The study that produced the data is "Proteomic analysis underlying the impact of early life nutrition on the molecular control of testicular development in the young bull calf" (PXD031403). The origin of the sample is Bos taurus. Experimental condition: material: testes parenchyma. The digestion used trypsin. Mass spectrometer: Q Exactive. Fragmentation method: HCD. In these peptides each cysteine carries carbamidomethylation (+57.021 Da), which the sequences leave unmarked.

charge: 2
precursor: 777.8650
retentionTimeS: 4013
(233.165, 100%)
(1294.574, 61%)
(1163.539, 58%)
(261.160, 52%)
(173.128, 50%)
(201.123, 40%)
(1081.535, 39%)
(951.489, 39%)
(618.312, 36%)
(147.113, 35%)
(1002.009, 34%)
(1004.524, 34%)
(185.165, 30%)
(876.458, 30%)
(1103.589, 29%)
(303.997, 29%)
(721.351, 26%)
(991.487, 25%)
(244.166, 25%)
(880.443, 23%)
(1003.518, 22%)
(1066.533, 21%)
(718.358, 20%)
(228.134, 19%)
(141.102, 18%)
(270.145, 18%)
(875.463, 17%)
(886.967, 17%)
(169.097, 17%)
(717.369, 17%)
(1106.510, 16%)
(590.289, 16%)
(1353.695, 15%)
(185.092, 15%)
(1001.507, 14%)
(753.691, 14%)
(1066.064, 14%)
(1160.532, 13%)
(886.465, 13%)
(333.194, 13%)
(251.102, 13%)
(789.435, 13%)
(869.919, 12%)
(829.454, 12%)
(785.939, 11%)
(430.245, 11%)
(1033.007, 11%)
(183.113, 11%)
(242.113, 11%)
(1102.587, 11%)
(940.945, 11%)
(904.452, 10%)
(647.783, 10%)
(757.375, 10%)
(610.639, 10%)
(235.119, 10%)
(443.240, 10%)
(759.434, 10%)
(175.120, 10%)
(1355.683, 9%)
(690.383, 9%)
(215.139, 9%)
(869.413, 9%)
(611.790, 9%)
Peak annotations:
  147.113 y1
  233.165 a2
  261.160 b2
  333.194 y2
  443.240 y3-H2O
  590.289 y4
  647.783 y11++
  718.358 y5
  904.452 y7
  991.487 y8
  1106.510 y9
  1163.539 y10
  1294.574 y11
Ranked matches:
- FIMGDSSVQEQWK (firm)
Mods: none | Molecular formula: C69H103N17O22S | Theoretical neutral mass: 1553.7184 Da | Intensity explained: 31% | Bonds covered: 9 of 12 | Protein: Tyrosine-protein phosphatase non-receptor type (PTPN1, A0AAA9TFV5)
Likely co-fragmented peptide: ISSYVQSGISTWPK, 2+, precursor 776.90. Ions: b2 201.123, y2 244.166, y3 430.245, y8 875.463, y9 1003.518, y10 1102.587